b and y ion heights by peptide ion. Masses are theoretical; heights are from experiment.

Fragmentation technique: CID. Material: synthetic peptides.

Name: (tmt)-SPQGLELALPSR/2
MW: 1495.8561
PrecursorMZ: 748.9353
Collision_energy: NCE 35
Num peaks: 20
317.202 32 b1
359.204 15 y3
472.288 9 y4
478.282 5 y9^2+
542.314 9 b3
543.325 12 y5
590.838 8 y11^2+
599.335 11 b4
656.409 42 y6
712.419 13 b5
785.452 14 y7
841.462 41 b6
898.536 5 y8
954.546 13 b7
955.557 28 y9
1025.583 33 b8
1083.616 4 y10
1138.667 36 b9
1180.668 100 y11
1322.752 6 b11

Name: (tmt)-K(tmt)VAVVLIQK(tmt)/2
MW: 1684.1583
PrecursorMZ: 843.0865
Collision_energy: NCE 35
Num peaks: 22
376.276 53 y1
415.289 3 y5^2+
428.805 13 b4^2+
464.823 3 y6^2+
478.339 29 b5^2+
504.334 75 y2
534.881 34 b6^2+
587.428 100 b1
591.423 12 b7^2+
617.418 58 y3
655.452 10 b8^2+
686.497 59 b2
730.502 67 y4
757.534 65 b3
856.602 58 b4
928.639 40 y6
955.670 82 b5
999.676 76 y7
1068.755 80 b6
1098.745 78 y8
1181.839 78 b7
1309.897 45 b8

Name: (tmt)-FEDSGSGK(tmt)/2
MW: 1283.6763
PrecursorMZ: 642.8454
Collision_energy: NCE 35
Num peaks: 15
376.276 6 y1
377.239 8 b1
433.297 6 y2
454.730 4 y7^2+
506.281 16 b2
520.329 5 y3
577.351 10 y4
621.308 100 b3
664.383 69 y5
708.340 5 b4
765.362 4 b5
779.410 16 y6
852.394 3 b6
908.452 12 y7
909.415 7 b7

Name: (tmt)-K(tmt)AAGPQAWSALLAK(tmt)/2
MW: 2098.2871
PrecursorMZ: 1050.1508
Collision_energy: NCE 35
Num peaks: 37
376.276 44 y1
447.313 30 y2
541.840 12 b7^2+
544.837 7 y8^2+
560.397 35 y3
587.428 53 b1
634.879 18 b8^2+
657.393 4 y10^2+
658.465 38 b2
673.481 20 y4
678.395 18 b9^2+
685.903 3 y11^2+
713.914 44 b10^2+
729.502 39 b3
744.518 19 y5
756.940 12 y13^2+
770.456 48 b11^2+
786.524 39 b4
826.998 29 b12^2+
831.550 41 y6
862.517 13 b13^2+
883.577 3 b5
1011.635 23 b6
1017.629 100 y7
1082.672 28 b7
1088.667 16 y8
1216.725 2 y9
1268.752 29 b8
1313.778 31 y10
1355.784 11 b9
1370.799 40 y11
1426.821 26 b10
1441.836 29 y12
1512.874 41 y13
1539.905 38 b11
1652.989 42 b12
1724.026 35 b13

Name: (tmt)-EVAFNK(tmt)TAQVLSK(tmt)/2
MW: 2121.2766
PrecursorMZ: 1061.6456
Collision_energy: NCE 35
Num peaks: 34
359.213 13 b1
376.276 39 y1
458.281 22 b2
463.308 38 y2
529.318 16 b3
574.347 5 b6^2+
576.392 31 y3
624.871 6 b7^2+
660.390 5 b8^2+
666.934 14 y8^2+
675.460 40 y4
676.387 19 b4
724.419 31 b9^2+
773.953 15 b10^2+
790.430 15 b5
797.490 26 y10^2+
803.519 21 y5
830.495 13 b11^2+
833.009 48 y11^2+
874.556 73 y6
882.543 100 y12^2+
975.604 85 y7
1147.688 27 b6
1248.735 23 b7
1319.772 16 b8
1332.861 14 y8
1446.904 31 y9
1447.831 50 b9
1546.899 48 b10
1593.973 16 y10
1659.983 34 b11
1665.010 27 y11
1747.015 16 b12
1764.078 22 y12

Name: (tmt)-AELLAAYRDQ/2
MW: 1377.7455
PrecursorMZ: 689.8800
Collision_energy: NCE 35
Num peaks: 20
262.103 2 y2
301.207 8 b1
418.204 4 y3
418.717 2 y7^2+
430.250 20 b2
475.259 2 y8^2+
539.780 5 y9^2+
543.334 14 b3
559.332 26 b8^2+
581.268 20 y4
616.845 100 b9^2+
652.305 19 y5
656.418 22 b4
723.342 15 y6
727.455 17 b5
798.492 19 b6
836.426 12 y7
949.510 17 y8
961.556 6 b7
1078.553 10 y9

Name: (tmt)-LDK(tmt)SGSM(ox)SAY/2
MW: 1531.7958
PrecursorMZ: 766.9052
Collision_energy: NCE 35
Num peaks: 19
343.254 8 b1
458.281 65 b2
480.300 7 b5^2+
487.186 1 y4
523.816 17 b6^2+
574.218 2 y5
595.782 7 y9^2+
597.334 22 b7^2+
631.239 8 y6
640.850 39 b8^2+
676.368 100 b9^2+
718.271 3 y7
815.539 6 b3
902.571 3 b4
959.593 2 b5
1046.625 3 b6
1075.529 38 y8
1190.556 9 y9
1193.660 1 b7